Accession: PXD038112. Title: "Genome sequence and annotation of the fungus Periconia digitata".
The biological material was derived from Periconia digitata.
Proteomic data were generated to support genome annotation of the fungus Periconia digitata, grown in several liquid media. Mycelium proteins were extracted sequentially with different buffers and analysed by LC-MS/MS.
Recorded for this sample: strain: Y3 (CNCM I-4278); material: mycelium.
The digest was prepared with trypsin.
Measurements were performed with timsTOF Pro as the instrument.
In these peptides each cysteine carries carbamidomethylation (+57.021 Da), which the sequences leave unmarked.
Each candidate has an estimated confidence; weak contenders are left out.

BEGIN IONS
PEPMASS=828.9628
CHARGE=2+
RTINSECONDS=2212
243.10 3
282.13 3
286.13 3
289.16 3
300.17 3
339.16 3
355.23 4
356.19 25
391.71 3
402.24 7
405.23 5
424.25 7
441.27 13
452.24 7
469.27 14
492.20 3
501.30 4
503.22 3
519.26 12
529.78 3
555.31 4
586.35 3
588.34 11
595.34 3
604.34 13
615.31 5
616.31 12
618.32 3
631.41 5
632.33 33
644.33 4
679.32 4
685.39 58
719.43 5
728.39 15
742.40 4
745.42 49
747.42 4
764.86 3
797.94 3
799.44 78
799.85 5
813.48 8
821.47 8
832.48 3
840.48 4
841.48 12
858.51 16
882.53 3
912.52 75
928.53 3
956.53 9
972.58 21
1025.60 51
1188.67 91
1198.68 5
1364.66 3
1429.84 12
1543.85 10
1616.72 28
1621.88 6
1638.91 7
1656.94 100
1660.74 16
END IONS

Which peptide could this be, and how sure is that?
INAGIYILNPSVLNR, secure, 99%

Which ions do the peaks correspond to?
289.16 (y2) | 402.24 (y3) | 588.34 (y5) | 685.39 (y6) | 799.44 (y7) | 912.52 (y8) | 1025.60 (y9) | 1188.67 (y10) | 1429.84 (y13) | 1543.85 (y14) | 356.19 (b4) | 469.27 (b5) | 632.33 (b6) | 745.42 (b7) | 858.51 (b8) | 391.71 (y7-NH3++) | 452.24 (b5-NH3) | 615.31 (b6-NH3) | 728.39 (b7-NH3) | 840.48 (b8-H2O) | 841.48 (b8-NH3) | 604.34 (a6) | 1656.94 (precursor)

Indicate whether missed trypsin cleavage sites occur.
Zero missed sites.

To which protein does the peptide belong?
Mannose-1-phosphate guanyltransferase (PDIGIT_LOCUS3716, A0A9W4UAH5), residues 172 to 186.

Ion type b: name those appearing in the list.
b4, b5, b6, b7 and b8.